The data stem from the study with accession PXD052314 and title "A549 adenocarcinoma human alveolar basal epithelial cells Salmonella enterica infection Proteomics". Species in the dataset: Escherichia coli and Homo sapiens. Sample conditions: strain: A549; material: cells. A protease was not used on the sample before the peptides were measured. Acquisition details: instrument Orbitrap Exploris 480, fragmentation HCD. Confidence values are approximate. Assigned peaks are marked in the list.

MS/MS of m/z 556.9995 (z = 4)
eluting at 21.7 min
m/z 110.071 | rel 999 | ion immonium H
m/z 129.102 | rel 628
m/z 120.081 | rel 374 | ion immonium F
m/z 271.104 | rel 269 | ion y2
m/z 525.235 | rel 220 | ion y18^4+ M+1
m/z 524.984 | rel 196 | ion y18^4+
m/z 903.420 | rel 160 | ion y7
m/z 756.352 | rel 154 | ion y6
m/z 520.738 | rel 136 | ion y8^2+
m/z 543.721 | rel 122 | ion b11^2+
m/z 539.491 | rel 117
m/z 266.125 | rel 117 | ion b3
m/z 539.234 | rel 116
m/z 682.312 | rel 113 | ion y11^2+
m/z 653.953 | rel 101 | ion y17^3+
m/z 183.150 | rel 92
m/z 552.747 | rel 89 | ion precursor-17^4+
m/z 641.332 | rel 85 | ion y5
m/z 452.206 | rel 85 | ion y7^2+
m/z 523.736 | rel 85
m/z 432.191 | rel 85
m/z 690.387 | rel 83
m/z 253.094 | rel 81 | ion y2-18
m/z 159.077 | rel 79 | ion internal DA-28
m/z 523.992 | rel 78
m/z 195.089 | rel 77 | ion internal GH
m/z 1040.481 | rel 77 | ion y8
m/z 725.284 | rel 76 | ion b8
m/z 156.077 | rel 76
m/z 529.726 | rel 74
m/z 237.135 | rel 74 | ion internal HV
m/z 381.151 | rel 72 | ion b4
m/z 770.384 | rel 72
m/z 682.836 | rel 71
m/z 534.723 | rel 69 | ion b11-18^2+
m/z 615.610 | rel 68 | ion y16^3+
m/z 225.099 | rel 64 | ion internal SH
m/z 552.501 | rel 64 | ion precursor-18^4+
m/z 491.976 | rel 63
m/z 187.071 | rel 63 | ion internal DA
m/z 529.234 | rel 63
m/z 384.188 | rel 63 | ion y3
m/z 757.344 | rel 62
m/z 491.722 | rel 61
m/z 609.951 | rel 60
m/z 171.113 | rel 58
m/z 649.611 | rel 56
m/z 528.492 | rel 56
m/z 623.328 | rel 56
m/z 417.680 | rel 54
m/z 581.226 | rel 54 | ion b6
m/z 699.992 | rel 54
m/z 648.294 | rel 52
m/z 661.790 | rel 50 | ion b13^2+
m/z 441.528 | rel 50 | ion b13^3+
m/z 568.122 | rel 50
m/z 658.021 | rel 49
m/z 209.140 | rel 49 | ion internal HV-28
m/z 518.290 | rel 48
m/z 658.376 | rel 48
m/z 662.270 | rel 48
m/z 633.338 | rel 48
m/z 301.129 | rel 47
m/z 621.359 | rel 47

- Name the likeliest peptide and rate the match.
  AGHDAEGSHSHVHFDEKLHD (99%)